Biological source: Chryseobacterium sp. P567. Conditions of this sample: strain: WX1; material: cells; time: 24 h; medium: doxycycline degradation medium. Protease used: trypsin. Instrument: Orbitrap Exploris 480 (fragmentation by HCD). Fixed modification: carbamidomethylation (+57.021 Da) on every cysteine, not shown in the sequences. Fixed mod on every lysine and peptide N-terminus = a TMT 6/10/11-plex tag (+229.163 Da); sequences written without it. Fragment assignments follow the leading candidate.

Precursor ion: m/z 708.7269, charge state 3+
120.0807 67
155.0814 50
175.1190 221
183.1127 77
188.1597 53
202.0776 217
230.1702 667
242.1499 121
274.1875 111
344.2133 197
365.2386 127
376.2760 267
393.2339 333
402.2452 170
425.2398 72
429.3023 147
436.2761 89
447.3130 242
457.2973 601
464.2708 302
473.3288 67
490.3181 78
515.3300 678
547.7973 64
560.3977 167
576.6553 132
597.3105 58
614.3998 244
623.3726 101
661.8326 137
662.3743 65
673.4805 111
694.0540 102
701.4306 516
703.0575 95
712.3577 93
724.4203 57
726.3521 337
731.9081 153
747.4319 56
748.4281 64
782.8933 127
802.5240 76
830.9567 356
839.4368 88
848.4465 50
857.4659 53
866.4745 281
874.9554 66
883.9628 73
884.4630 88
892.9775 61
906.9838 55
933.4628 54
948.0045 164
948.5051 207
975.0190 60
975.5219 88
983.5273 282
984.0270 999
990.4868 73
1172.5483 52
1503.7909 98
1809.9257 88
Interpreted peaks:
  230.1702 intact tag
  365.2386 a1
  376.2760 y1
  393.2339 b1
  429.3023 y2-H2O
  436.2761 a2
  447.3130 y2
  464.2708 b2
  560.3977 y3
  662.3743 b4
  673.4805 y4
  703.0575 p-NH3^3
  731.9081 y11^2
  802.5240 y5
  830.9567 y13^2
  857.4659 y14-H2O^2
  866.4745 y14^2
Assignment: YAPTPQNVAEEIIAK, carrying a sodium ion in place of a proton (+21.982 Da) at an undetermined site - fairly confident, 90%
From protein: Elongation factor G (fusA, A0A0N0ZTG8)
Protein positions: 688-702
Measured neutral mass: 2123.159 Da